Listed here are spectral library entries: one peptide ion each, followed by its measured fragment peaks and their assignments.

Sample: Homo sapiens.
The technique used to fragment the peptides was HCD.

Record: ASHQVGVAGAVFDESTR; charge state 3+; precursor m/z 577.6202
110.0715 37 imm. H
120.0809 283 imm. F
129.0658 43 AG internal
129.1022 57 VG-CO internal
143.1178 53 VA-CO internal
146.0922 15
155.0813 24
157.0972 32 VG internal
158.0918 36 y1-NH3
171.1123 27 VA internal
175.1189 77 y1
183.1127 40
183.1488 27
200.1025 49 AGA internal
217.0981 38
219.1489 96 VF-CO internal
225.0977 18 SH internal
228.1338 47 QV internal
235.1071 48 FD-CO internal
245.0756 17 DE internal
247.1442 29 VF internal
259.1404 33 y2-NH3
260.1140 23
263.1021 66 FD internal
266.1240 56 HQ internal
271.1764 17
276.1659 41 y2
278.1242 16 b3-H2O
296.1345 31 b3
299.1711 22 VAGA internal
303.6532 20
312.1676 17
313.1623 36
317.6662 20
326.1830 56
328.1608 15
339.1695 20
340.6760 17
346.1719 24 y3-NH3
353.1539 20 SHQ internal
353.1888 24
354.6866 18
361.6997 29
363.1980 222 y3
377.6712 34 y6 2+
381.6985 20
388.7058 31
390.2118 120
395.2023 20 b9-H2O 2+
395.6984 16 b9-NH3 2+
396.2000 16 a4
404.2080 60 b9 2+
417.2166 32
424.1912 88 b4
425.7300 82
431.2244 19
439.7305 27 b10 2+
450.2087 21
452.2248 18 SHQV internal
474.2294 80 y4-H2O
475.2231 25
478.2399 24
492.2408 579 y4
495.2675 18 a5
521.2795 18
523.2628 79 b5
549.2764 23
552.2548 18
569.2788 16
580.2821 108 b6
589.2549 34 y5-H2O
590.2424 28 y5-NH3
606.2996 39
607.2673 656 y5
623.2968 18
634.3214 22
637.3059 16
651.3212 75
652.3384 24
661.3375 21 b7-H2O
662.3287 19 b7-NH3
679.3518 146 b7
705.3676 41
708.3405 109
722.3643 25
736.3548 37
737.3032 27 y6-NH3
750.3893 86 b8
754.3356 999 y6
779.3795 124
789.3973 16 b9-H2O
790.3917 20
807.4089 208 b9
850.4540 33 a10
853.4040 159 y7
860.4385 33 b10-H2O
878.4468 277 b10
977.5150 31 b11
981.4567 64 y9
1052.4941 23 y10
Confidence: confident

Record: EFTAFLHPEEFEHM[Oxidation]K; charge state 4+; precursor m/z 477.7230
110.0721 405 imm. H
111.0451 23
120.0814 999 imm. F
127.0871 24
129.0551 92
129.1030 52 y1-H2O
145.0978 385 TA-CO internal
147.1134 50 y1
155.0821 56 TA-H2O internal
166.0615 67
171.1021 121
173.0928 200 TA internal
186.0919 109
189.1124 64
191.1182 161 AF-CO internal
199.1082 47 PE-CO internal
204.1015 36
216.1079 23 y3 2+
219.1131 73 AF internal
223.1561 69 LH-CO internal
227.1028 55 PE internal
230.1504 23 y2-CH4SO
231.1136 662
231.1600 296
233.1651 102
234.1241 109
235.1208 41 HP internal
249.1244 259 a2
251.1510 298 LH internal
259.1094 152 b2-H2O
262.1409 43
277.1190 23 b2
294.1496 117 y2
302.1516 22
314.1507 49
342.1461 119
354.8240 45 y8 3+
355.0700 60
355.1586 47 y8 3+ isotope
360.1568 144 b3-H2O
367.2090 61 y3-CH4SO
379.1760 23
380.2099 22
385.1886 146
398.2202 344 FLH internal
399.1699 34
400.5109 78 y9 3+
409.2093 92
413.1849 101
431.2093 138 y3
432.2064 25
438.2051 45 y10 3+
441.2635 23
465.8965 58
468.7162 79
468.9701 97
469.2565 62 AFLH internal
487.2294 147 y11 3+
487.5633 151 y11 3+ isotope
499.7338 159 y8-CH4SO 2+
510.9083 58 y12 3+
511.2416 74 y12 3+ isotope
522.2959 68
522.7289 47 y8-H2O 2+
531.7344 369 y8 2+
559.2599 75
560.2498 106 y4
568.2648 106 y9-CH4SO 2+
583.7644 40
591.2552 105 y9-H2O 2+
600.2641 229 y9 2+
609.3276 160
624.8085 23 y10-CH4SO 2+
625.8093 24
643.3193 41 y5-CH4SO
656.8079 129 y10 2+
666.2940 25
698.3416 122 y11-CH4SO 2+
707.3195 54 y5
710.4048 43
721.3298 23 y11-H2O 2+
730.3383 283 y11 2+
733.8573 45 y12-CH4SO 2+
734.3575 74 y12-CH4SO 2+ isotope
753.3588 42
754.3458 51
756.3934 71
765.8663 106 y12 2+
766.3593 128
769.3212 47 PEEFEH internal
772.3682 25 y6-CH4SO
836.3619 47 y6
841.3881 23
901.4053 41 y7-CH4SO
934.3674 43
965.4015 57 y7
998.4581 290 y8-CH4SO
1044.4553 22 y8-H2O
1062.4598 392 y8
1166.5361 25
Confidence: confident